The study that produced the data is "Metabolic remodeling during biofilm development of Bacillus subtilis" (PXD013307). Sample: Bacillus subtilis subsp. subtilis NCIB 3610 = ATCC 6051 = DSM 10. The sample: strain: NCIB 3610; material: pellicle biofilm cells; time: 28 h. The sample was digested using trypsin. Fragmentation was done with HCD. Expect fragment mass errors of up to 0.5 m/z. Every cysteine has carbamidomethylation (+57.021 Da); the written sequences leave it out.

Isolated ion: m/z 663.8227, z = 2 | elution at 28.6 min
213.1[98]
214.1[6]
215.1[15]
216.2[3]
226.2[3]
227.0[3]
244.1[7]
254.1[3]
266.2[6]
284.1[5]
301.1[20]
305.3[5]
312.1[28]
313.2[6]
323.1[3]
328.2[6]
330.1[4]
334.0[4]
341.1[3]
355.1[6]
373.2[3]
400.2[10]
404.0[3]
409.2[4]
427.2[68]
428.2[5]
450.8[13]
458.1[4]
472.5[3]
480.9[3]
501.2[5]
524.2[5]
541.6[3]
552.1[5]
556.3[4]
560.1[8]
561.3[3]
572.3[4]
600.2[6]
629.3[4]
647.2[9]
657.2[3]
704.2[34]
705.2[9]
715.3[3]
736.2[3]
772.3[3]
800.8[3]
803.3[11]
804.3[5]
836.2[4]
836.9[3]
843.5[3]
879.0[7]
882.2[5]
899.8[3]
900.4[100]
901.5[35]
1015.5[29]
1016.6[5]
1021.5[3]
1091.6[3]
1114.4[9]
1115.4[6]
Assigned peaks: {"244.1": "y2", "301.1": "y3", "400.2": "y4", "560.1": "y5", "647.2": "y6", "704.2": "y7", "803.3": "y8", "900.4": "y9", "450.8": "y9(2+)", "1015.5": "y10", "1114.4": "y11", "213.1": "b2", "312.1": "b3", "427.2": "b4", "524.2": "b5", "226.2": "y2-H2O", "227.0": "y2-NH3", "629.3": "y6-H2O", "409.2": "b4-H2O", "428.2": "b4 isotope", "705.2": "y7 isotope", "804.3": "y8 isotope", "901.5": "y9 isotope", "1016.6": "y10 isotope", "1115.4": "y11 isotope"}
Putative IDs:
- PDVDPVGSCVGPK (prob. 99%)
Mods: only the fixed ones
Formula: C56H91N15O20S
Theoretical neutral mass: 1325.6286 Da
Mass error: +1.7 ppm
Explained intensity: 76%
Bonds covered: 10 of 12
Peptide ends: one end was not made by the enzyme